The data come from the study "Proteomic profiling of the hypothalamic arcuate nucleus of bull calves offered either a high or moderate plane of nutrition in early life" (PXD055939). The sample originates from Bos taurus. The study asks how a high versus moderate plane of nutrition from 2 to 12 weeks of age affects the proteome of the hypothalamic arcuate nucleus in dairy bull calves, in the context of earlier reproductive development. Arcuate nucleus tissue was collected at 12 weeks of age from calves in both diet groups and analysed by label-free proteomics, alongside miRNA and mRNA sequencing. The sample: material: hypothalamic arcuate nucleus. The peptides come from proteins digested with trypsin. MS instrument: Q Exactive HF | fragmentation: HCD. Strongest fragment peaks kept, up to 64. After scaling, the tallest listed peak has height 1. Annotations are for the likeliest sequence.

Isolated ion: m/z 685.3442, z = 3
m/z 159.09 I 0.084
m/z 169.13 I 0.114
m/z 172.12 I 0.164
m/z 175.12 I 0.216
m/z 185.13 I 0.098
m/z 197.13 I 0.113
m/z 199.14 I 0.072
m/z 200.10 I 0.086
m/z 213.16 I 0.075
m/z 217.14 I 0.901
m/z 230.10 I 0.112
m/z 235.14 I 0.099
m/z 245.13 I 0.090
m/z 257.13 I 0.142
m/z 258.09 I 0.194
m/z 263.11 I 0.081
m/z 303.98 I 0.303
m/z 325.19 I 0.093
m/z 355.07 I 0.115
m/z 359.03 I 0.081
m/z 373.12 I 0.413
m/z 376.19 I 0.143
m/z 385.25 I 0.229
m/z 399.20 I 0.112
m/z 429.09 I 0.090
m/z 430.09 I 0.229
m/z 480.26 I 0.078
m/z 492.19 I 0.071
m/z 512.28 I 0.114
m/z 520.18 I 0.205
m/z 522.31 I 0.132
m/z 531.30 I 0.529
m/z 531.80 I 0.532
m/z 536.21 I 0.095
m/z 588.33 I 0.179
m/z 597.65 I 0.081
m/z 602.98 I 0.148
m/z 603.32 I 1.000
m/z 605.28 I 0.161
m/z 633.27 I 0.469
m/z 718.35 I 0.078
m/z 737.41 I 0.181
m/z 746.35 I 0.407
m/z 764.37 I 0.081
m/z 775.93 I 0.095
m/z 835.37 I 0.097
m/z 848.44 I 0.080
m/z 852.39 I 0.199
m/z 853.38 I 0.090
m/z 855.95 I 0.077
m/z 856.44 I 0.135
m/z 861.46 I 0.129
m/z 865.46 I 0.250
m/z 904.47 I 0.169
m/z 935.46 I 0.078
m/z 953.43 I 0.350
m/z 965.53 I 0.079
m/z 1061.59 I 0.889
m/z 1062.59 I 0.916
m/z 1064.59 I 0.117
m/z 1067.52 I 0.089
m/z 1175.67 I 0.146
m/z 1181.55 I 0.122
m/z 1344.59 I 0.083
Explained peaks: y1+ (175.12); y4+ (480.26); y7+ (852.39); y8+ (953.43); y10+ (1181.55); y11+ (1344.59); b3+ (257.13); b5+ (399.20); b6+ (512.28); y7-NH3+ (835.37); b9-NH3+ (856.44)
Ranking:
1. GAQAAIVVYDITNEESFAR | probable
Mods: none
Calculated monoisotopic mass: 2053.0116 Da
Error: -0.4 ppm
Matched intensity: 12%
Backbone bonds with an ion: 9 of 18
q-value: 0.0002
Protein: Ras-related protein Rab-5A (RAB5A, Q0IIG7)
Position in protein: 92-110
Species: Bos taurus
Neutral mass: 2053.011 Da
Order not fixed by the main ion series: G1-Q3, D10-I11, N13-E15, S16-A18
Likely co-fragmented peptide: MIPC(cam)DFLIPVQSQHPIR [z=3] - b2+ (245.13); y3+ (385.25); y4+ (522.31); y6+ (737.41); y7+ (865.46); y9+ (1061.59)